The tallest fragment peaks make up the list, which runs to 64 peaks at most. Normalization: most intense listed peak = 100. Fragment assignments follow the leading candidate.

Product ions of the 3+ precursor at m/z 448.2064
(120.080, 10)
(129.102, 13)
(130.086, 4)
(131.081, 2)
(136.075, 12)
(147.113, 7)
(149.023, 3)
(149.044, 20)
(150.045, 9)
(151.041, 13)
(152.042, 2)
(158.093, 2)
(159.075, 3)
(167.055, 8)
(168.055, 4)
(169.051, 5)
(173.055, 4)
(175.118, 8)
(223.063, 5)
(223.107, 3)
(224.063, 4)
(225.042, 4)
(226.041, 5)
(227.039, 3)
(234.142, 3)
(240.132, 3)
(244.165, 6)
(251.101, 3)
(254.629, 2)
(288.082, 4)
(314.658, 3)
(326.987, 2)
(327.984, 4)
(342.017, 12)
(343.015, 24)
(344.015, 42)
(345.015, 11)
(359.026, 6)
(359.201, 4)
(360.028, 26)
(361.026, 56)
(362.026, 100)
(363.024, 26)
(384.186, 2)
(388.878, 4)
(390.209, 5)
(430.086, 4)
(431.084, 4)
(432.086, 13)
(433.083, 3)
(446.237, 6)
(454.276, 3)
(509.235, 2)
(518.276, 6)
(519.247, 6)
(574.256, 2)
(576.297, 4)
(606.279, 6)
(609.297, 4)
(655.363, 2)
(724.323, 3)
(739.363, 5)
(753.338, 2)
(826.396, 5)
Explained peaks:
- 120.080: b2-H2O²⁺
- 175.118: y1
- 606.279: y5
- 519.247: y4
- 390.209: y3
- 240.132: b2-NH3
- 158.093: y1-NH3
- 753.338: y6
Top hit: QKADM(ox)FSESQR - 90%
Monoisotopic mass: 1341.5983 Da
Bond coverage: 5 of 10
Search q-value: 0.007

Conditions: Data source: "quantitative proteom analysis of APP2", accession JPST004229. The sample is from Arabidopsis thaliana. Proteins were cut into peptides with trypsin. The spectra come from Orbitrap Exploris 480, and fragmentation was by HCD.